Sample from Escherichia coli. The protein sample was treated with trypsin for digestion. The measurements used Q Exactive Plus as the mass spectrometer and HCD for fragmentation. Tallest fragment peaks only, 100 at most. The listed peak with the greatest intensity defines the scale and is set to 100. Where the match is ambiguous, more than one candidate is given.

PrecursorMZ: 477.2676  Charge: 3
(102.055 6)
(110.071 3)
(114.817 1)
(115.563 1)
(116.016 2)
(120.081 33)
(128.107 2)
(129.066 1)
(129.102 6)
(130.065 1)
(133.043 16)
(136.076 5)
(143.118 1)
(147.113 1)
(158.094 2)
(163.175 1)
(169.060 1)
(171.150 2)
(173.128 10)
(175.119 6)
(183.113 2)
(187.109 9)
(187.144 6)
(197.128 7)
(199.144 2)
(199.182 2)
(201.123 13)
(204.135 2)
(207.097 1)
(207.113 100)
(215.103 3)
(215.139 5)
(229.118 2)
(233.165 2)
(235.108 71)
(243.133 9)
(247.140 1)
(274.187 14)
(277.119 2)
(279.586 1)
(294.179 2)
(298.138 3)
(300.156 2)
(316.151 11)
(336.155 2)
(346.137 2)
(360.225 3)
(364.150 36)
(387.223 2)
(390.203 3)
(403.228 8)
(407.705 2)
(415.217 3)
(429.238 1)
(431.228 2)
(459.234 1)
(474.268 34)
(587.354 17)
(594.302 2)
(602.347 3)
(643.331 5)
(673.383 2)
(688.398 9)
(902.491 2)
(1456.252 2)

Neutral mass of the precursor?
Using (m/z − 1.00728) × 3, the mass is 1428.781 Da.

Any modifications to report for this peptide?
No modifications to list.

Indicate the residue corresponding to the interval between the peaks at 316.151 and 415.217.
A difference of 99.066 is observed; it matches valine (V), residue mass 99.068.

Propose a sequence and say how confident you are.
VTDVIDVTIAEVR
Match confidence: confident

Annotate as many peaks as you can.
ion	m/z
imm. E	102.055
y_1-NH3	158.094
a_2	173.128
y_1	175.119
b_2-H2O	183.113
b_2	201.123
y_2	274.187
y_5++	294.179
b_3-H2O	298.138
int AEV	300.156
b_3	316.151
a_4	387.223
y_3	403.228
b_4	415.217
y_4	474.268
y_5	587.354
b_6	643.331
y_6	688.398
y_8	902.491

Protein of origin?
Exoribonuclease 2 (rnb, Q8X7D6), residues 620 to 632.

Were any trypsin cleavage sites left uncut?
No missed sites.

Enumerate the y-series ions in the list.
y1, y2, y3, y4, y5, y6 and y8.